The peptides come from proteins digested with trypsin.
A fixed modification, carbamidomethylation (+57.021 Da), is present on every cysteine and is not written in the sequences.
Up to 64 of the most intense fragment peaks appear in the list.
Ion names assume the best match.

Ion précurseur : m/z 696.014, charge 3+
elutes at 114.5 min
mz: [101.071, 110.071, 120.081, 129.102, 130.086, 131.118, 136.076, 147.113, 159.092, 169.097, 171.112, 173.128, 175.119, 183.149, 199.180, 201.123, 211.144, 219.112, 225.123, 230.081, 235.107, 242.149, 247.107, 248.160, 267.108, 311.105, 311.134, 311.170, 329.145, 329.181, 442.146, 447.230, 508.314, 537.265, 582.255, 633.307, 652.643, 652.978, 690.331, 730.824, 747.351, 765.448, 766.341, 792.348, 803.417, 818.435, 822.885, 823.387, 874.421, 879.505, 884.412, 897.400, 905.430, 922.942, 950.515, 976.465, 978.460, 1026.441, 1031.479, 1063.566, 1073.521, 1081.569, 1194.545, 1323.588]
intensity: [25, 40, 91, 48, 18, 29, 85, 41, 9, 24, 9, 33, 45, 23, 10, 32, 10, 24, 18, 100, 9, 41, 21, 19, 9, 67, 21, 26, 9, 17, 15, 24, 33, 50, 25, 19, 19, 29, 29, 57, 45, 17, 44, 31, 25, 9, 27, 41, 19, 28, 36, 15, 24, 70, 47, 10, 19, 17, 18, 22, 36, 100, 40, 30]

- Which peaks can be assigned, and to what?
  175.119: y1 +R
447.230: y4 +TGN
633.307: y5 +W
747.351: y6 +N
884.412: y7 +H
1031.479: y8 +F
1194.545: y9 +Y
1323.588: y10 +E
730.824: y11++ +H
766.341: y12++ +A
822.885: y13++ +I
922.942: y15++ +SI
242.149: b2 +IQ
329.181: b3 +S
978.460: y16-NH3++
225.123: b2-NH3
311.170: b3-H2O
690.331: prec-NH3+++
173.128: int. SI-CO
201.123: int. SI
267.108: int. HE
101.071: immonium Q
110.071: immonium H
120.081: immonium F
136.076: immonium Y
159.092: immonium W
823.387: y13++ isotope

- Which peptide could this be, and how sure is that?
  IQSIIAHEYFHNWTGNR
Est. probability: 99%
Likely co-fragmented peptide: YM[Oxidation]MANSGIFLTK [z=2] - y1 147.113, y2 248.160, b2 311.105, b3 442.146, y4 508.314, y7 765.448, y10 1081.569